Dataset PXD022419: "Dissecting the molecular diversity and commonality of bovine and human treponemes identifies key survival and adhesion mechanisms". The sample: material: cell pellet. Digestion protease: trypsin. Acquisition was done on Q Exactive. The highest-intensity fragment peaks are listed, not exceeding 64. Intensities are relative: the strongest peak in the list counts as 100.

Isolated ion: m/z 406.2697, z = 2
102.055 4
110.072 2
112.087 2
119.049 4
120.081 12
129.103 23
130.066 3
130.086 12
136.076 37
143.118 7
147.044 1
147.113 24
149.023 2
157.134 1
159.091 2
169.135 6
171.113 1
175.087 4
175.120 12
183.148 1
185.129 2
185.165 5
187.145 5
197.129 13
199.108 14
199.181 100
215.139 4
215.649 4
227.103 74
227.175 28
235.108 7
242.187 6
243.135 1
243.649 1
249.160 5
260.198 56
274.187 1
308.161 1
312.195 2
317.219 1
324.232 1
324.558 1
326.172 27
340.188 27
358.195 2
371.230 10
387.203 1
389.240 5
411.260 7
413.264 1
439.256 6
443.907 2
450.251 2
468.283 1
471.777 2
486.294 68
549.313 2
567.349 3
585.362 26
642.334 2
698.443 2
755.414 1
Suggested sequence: LIVPEIK
Confidence: 0.99
Close rivals: none close
Chemical formula: C39H70N8O10
Calculated monoisotopic mass: 810.5215 Da
Error: +4.1 ppm
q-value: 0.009
Protein match: Soluble ligand binding domain-containing protein (HMPREF9195_00262, A0AA87NN48)
Position in protein: 407-413
Neutral mass: 810.525 Da
Residues the ladder does not order: none
Assignments: 102.055 = imm. E; 129.103 = y1-H2O; 130.086 = y1-NH3; 147.113 = y1; 169.135 = internal VP-CO; 197.129 = internal VP; 199.108 = internal PE-CO; 199.181 = a2; 215.139 = internal EI-CO; 227.103 = internal PE; 227.175 = b2; 242.187 = y2-H2O; 243.135 = internal EI; 243.649 = y4++; 260.198 = y2; 308.161 = internal VPE-H2O; 326.172 = internal VPE; 340.188 = internal PEI; 371.230 = y3-H2O; 389.240 = y3; 439.256 = internal IVPE; 468.283 = y4-H2O; 486.294 = y4; 567.349 = y5-H2O; 585.362 = y5; 698.443 = y6